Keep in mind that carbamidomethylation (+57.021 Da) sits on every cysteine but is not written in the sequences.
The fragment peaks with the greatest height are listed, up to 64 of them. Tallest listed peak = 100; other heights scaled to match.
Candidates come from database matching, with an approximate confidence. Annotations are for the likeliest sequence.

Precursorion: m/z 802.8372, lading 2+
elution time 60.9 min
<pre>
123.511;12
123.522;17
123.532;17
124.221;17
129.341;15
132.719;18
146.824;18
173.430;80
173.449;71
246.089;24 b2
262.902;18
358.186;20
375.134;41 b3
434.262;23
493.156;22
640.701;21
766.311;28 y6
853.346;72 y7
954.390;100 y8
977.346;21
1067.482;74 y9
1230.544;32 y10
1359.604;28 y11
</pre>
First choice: MNEYLTSTSECNR, probability 99%
Elemental formula: C63H101N19O26S2
Calculated monoisotopic mass: 1603.6607 Da
Intensity explained: 50%
Backbone bonds with an ion: 6 of 12
Protein match: Isoform 4 of Zinc finger CCCH domain-containing protein 14 (Zc3h14, Q8BJ05-4)
Organism: Mus musculus
Neutral mass: 1603.660 Da
Order not fixed by the main ion series: M1-N2, T8-R13

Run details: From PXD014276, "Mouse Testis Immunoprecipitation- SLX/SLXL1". The sample derives from Mus musculus. Experimental condition: material: testis lysate; treatment: SLX/SLXL1 antibody immunoprecipitation. Proteolytic enzyme: trypsin. Fragmentation = HCD.